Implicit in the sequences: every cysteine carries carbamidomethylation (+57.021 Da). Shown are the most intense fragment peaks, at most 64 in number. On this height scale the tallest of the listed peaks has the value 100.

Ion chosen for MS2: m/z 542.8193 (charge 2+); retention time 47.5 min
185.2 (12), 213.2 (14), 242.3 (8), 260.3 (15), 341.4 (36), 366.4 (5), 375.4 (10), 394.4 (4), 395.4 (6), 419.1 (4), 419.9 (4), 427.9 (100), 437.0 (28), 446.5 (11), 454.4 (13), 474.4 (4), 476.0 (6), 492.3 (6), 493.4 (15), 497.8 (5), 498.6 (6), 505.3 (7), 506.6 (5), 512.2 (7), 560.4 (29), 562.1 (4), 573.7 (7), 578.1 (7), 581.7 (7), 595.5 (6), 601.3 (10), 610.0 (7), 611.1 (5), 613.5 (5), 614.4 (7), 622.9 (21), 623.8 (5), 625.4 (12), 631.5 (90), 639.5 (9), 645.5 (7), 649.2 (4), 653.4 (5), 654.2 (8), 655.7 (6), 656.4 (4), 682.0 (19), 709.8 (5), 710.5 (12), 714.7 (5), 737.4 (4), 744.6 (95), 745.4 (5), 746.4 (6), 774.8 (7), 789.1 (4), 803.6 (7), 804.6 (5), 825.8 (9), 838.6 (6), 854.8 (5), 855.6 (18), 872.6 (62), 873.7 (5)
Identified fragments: 260.3 y2 | 375.4 y3 | 446.5 y4 | 560.4 y5 | 631.5 y6 | 744.6 y7 | 872.6 y8 | 437.0 y8^2 | 493.4 y9^2 | 213.2 b2 | 341.4 b3 | 454.4 b4 | 639.5 b6 | 710.5 b7 | 242.3 y2-18 | 613.5 y6-18 | 855.6 y8-17 | 427.9 y8-18^2 | 185.2 a2 | 873.7 y8 isotope
Likeliest peptide: VLQLANADLK (confidence 0.99)
PTMs: none
Monoisotopic mass: 1083.6288 Da
Bond coverage: 8 of 9
Protein: Discs large 5, isoform A (Dlg5, Q9VKG8)
Protein positions: 282-291
Taxon: Drosophila melanogaster

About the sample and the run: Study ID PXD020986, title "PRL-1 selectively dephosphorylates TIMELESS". Organism: Drosophila melanogaster. Experimental condition: strain: S2; material: cells, immunoprecipitated gel band. Digested with trypsin. Note that the data were acquired on LTQ Orbitrap Elite with CID fragmentation. Fragment masses are of low resolution, good to about 0.5 m/z.